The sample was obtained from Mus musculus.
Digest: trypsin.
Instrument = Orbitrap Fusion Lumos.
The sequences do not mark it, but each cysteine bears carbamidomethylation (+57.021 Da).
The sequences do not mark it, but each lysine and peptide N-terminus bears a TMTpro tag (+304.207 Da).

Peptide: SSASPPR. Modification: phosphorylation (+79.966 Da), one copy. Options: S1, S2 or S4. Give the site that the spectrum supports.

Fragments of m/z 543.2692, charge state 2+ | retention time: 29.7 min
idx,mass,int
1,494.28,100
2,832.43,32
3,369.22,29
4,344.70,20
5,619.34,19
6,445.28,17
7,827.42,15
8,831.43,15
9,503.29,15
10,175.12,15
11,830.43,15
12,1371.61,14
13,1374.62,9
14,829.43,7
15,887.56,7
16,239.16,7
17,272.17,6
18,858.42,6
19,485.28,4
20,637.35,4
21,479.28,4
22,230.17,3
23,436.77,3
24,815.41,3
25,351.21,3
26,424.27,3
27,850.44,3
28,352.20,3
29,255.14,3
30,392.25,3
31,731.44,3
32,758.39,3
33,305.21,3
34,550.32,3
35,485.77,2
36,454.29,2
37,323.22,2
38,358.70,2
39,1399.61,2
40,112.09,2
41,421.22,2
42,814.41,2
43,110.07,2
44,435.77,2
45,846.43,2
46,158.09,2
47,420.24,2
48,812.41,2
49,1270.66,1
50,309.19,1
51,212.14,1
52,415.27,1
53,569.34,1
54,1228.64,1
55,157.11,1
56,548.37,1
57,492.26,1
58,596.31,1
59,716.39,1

The modification is located at S4, i.e. SSAS[Phospho]PPR. The assignment to S4 agrees with b2 at 479.28 and b3 at 550.32, while the assignment to S2 does not. The evidence from b1 at 392.25, b2 at 479.28 and b3 at 550.32 fits S4 and not S1.

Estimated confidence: 0.99
Labelled peaks:
R-NH3 immonium	112.09
y1-H2O	157.11
y1-NH3	158.09
y1	175.12
y2-NH3	255.14
y2	272.17
tag ion	305.21
y3-H2O	351.21
y3-NH3	352.20
y3	369.22
b1	392.25
b2	479.28
precursor-H3PO4(2+)	494.28
b3	550.32
y6-H3PO4	596.31
b4-H3PO4	619.34
b5-H3PO4	716.39